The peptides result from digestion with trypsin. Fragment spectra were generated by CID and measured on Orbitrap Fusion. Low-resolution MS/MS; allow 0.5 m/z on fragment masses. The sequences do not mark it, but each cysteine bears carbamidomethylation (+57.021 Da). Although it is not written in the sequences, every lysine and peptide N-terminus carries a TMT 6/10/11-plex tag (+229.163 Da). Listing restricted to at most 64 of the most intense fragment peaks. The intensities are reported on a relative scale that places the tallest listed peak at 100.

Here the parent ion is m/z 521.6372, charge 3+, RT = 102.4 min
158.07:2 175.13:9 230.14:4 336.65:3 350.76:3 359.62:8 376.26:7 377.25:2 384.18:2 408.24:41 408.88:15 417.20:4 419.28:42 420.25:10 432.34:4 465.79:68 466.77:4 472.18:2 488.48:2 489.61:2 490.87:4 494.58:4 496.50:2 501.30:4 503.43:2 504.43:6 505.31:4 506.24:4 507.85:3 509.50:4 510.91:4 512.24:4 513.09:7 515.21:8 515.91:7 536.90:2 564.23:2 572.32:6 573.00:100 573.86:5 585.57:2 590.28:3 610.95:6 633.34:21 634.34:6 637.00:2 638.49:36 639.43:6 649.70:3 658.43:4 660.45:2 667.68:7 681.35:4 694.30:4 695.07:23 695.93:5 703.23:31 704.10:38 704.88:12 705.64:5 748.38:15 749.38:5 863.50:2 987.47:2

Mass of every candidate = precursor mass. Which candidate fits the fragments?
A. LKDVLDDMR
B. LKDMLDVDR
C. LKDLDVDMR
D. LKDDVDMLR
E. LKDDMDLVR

D, LKDDVDMLR. b and y ions matched: 10 for A, 10 for B, 9 for C, 14 for D and 10 for E.

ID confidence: very strong
Peak assignments: y1 175.13, b3(2+) 408.24, y3 419.28, y3+i 420.25, y7(2+) 432.34, b4(2+) 465.79, b6(2+) 573.00, y8(2+) 610.95, y5 633.34, y5+i 634.34, b7(2+) 638.49, b8(2+) 695.07, y6 748.38, y6+i 749.38, y7 863.50